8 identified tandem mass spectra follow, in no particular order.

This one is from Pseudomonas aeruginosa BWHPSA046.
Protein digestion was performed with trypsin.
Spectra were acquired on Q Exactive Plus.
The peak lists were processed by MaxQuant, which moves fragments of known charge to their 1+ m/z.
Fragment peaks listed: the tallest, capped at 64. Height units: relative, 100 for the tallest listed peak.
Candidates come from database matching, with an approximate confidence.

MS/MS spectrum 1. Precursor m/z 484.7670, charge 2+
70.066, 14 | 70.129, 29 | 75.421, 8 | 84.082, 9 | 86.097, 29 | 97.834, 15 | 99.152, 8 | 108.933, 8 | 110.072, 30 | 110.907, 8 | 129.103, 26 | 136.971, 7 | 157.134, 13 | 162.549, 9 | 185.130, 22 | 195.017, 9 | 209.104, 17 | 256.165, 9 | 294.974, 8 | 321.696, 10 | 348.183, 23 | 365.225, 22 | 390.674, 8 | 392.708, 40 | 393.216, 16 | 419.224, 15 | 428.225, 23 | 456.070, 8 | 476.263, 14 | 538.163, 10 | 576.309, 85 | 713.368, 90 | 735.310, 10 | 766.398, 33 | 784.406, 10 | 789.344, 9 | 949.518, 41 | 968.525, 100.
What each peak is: 86.097 imm. L/I, 110.072 imm. H, 157.134 a2, 185.130 b2, 209.104 AH internal, 256.165 b3, 348.183 y7-18^2, 392.708 y8^2, 419.224 y9-18^2, 428.225 y9^2, 576.309 y6, 713.368 y7, 766.398 y8-18, 784.406 y8, 968.525 precursor
ID: LAAHTSAAAR
Confidence: 90%

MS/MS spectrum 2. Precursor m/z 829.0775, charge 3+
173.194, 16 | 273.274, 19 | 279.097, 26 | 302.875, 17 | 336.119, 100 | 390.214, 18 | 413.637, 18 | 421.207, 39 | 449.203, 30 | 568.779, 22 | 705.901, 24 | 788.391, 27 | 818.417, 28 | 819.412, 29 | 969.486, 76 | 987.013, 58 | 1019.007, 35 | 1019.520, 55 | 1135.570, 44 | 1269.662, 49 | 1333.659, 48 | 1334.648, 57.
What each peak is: 279.097 b2, 336.119 b3, 390.214 FGGK internal, 421.207 a4, 449.203 b4, 788.391 y16^2, 818.417 y8-64, 969.486 y19^2, 987.013 y20-64^2, 1019.007 y20^2, 1135.570 y11, 1269.662 y13-64, 1333.659 y13
ID: YDGLVSQFGGKPTPGVGFAM[Oxidation]GVER
Confidence: 90%

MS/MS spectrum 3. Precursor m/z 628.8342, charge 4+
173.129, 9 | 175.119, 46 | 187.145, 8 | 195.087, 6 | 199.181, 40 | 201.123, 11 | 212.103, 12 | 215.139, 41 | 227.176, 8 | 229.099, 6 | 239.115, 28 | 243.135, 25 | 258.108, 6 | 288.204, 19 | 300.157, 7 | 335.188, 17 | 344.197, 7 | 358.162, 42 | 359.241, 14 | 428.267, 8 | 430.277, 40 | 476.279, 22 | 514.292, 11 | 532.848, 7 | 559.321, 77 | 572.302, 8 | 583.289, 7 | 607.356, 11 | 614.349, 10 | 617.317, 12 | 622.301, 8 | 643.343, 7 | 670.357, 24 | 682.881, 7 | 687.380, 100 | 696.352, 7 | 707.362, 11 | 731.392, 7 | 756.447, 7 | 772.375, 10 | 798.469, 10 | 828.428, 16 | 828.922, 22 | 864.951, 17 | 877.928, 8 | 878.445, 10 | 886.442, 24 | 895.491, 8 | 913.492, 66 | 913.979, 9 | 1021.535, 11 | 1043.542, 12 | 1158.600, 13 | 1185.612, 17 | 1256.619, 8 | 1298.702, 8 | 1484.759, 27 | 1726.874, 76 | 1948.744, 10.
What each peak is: 175.119 y1, 215.139 a2, 243.135 b2, 258.108 QE internal, 288.204 y2, 300.157 DIA internal, 335.188 y6-18^2, 344.197 y6^2, 358.162 b3, 359.241 y3, 430.277 y4, 559.321 y5, 670.357 y6-17, 687.380 y6, 828.428 b16^2, 828.922 b16^2 13C, 1021.535 b10, 1043.542 y10, 1158.600 b11, 1726.874 b17
ID: LEDIAGTIHAHPTLGEAVQEAALR
Confidence: 99%

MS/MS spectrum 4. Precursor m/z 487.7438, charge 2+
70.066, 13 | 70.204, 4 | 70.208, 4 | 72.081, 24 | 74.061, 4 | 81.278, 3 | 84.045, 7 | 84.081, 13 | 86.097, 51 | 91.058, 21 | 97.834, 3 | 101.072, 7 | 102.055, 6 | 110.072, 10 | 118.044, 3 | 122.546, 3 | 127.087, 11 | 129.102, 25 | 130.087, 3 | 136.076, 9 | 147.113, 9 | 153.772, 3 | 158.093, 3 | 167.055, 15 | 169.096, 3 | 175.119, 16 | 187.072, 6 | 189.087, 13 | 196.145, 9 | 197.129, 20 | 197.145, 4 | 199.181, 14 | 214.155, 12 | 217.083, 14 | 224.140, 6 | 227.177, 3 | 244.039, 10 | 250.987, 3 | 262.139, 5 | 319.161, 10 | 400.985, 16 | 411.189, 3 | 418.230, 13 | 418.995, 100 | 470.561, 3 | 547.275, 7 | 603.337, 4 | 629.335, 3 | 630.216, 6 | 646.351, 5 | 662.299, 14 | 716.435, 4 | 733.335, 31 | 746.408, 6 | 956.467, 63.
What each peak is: 72.081 imm. V, 84.045 imm. E-18, 84.081 imm. K-17, 86.097 imm. L/I, 101.072 a1, 102.055 imm. E, 129.102 y1-18, 130.087 y1-17, 147.113 y1, 214.155 a2, 224.140 b2-18, 262.139 y2, 319.161 y3, 411.189 b4-17, 418.230 y4, 547.275 y5, 662.299 y6, 733.335 y7
ID: QLADEVGDK
Confidence: 99%

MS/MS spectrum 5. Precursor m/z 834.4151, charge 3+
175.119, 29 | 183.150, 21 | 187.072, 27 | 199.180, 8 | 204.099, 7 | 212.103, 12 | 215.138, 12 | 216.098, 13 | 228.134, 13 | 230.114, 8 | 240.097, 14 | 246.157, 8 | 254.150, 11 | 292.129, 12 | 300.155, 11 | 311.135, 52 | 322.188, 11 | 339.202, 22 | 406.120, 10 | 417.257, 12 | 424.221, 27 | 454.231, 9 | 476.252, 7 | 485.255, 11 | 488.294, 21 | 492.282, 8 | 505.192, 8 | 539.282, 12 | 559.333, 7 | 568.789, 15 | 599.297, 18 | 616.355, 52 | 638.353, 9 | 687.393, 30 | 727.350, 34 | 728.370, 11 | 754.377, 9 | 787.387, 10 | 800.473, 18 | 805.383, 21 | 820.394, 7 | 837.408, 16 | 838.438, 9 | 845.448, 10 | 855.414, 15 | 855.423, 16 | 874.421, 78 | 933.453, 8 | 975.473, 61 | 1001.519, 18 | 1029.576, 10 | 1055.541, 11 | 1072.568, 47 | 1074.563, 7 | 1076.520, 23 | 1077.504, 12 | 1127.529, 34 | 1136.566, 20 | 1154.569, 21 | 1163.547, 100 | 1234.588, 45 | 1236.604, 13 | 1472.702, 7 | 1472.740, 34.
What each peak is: 175.119 y1, 187.072 b2, 212.103 QT-18 internal, 215.138 TL internal, 216.098 SQ internal, 230.114 QT internal, 300.155 b3, 322.188 y2, 339.202 PIQ internal, 485.255 y3, 492.282 b5-18, 539.282 PIQAE internal, 599.297 y4, 638.353 b6, 727.350 y5, 838.438 b8, 874.421 y6, 975.473 y7, 1076.520 y8, 1136.566 b11-18, 1154.569 b11, 1163.547 y9, 1234.588 y10
ID: EGLPIQAESQTLASTTFQNYFR
Confidence: 99%

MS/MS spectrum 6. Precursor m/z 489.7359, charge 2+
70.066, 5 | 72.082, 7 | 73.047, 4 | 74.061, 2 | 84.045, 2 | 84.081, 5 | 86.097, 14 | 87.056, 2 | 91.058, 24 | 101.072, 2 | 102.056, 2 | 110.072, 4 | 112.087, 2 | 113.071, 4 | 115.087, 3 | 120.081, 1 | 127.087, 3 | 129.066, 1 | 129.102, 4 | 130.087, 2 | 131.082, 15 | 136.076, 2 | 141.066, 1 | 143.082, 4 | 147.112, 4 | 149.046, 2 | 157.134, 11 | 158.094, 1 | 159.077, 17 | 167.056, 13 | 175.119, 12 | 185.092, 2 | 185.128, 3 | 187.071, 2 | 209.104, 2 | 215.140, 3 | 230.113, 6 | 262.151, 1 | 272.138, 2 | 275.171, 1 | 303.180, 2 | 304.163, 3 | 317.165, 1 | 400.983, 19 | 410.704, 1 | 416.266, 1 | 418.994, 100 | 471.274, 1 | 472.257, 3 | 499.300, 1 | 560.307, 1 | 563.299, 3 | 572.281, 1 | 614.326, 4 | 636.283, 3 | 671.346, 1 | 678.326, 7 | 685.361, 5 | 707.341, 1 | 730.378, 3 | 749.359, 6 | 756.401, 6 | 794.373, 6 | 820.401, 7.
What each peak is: 84.045 imm. Q-17, 86.097 imm. L/I, 101.072 imm. Q, 112.087 imm. R-17, 131.082 a2, 141.066 b2-18, 158.094 y1-17, 159.077 b2, 175.119 y1, 230.113 b3, 303.180 y2, 410.704 y7^2, 416.266 y3, 499.300 y4-64, 563.299 y4, 614.326 y5-64, 678.326 y5, 685.361 y6-64, 749.359 y6, 756.401 y7-64, 820.401 y7
ID: SAAADM[Oxidation]LQR
Confidence: 99%

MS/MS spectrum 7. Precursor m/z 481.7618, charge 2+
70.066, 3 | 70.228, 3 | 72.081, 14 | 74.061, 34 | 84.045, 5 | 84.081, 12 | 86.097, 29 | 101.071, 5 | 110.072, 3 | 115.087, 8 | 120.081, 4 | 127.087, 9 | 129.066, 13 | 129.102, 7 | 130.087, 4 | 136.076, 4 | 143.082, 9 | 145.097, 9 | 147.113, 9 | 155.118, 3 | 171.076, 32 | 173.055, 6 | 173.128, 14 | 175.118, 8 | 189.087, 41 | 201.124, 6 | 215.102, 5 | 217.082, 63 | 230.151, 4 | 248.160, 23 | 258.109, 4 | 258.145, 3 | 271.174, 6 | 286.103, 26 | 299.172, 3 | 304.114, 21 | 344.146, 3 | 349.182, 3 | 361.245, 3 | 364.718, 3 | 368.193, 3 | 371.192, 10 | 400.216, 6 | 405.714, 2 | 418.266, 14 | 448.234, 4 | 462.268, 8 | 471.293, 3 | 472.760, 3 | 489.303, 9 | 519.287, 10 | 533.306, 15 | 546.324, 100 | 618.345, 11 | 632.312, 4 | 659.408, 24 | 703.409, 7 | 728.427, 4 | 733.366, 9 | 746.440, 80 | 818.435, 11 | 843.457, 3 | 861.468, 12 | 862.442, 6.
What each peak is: 74.061 a1, 84.081 imm. K-17, 86.097 imm. L/I, 101.071 GA-28 internal, 129.066 GA internal, 129.102 y1-18, 130.087 y1-17, 147.113 y1, 173.128 SL-28 internal, 189.087 a2, 201.124 SL internal, 217.082 b2, 230.151 y2-18, 248.160 y2, 258.145 SLG internal, 286.103 b3-18, 299.172 LGAG internal, 304.114 b3, 361.245 y3, 364.718 y8-18^2, 418.266 y4, 471.293 y5-18, 472.760 precursor-18^2, 489.303 y5, 546.324 y6, 659.408 y7, 728.427 y8-18, 746.440 y8, 843.457 y9-18, 861.468 y9
ID: TDSLGAGLTK
Confidence: 99%

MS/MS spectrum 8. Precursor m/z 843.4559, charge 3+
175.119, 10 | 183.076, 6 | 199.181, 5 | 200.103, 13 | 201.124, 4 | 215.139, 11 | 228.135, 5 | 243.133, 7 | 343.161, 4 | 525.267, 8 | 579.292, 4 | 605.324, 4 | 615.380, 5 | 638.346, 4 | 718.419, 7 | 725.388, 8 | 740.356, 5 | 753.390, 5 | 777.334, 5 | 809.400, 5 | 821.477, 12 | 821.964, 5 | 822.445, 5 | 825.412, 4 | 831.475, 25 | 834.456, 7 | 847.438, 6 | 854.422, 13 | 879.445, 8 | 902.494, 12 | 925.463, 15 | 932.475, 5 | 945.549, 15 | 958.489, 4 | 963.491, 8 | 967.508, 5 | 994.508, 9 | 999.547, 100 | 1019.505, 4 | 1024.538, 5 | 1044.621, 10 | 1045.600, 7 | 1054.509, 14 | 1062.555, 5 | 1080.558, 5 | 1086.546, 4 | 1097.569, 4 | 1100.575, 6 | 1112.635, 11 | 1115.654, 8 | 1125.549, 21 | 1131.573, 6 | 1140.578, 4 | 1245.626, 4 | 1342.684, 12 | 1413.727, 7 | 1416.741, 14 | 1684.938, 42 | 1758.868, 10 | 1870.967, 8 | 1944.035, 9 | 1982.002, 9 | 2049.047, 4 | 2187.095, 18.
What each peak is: 228.135 IGG internal, 605.324 b5, 615.380 y6, 718.419 b6, 902.494 y9, 945.549 b9, 999.547 y10, 1044.621 b10, 1112.635 y11, 1115.654 b11, 1342.684 y13, 1413.727 y14, 1416.741 b14
ID: KLAEYLIGGVAADDLPASEGANILK
Confidence: 90%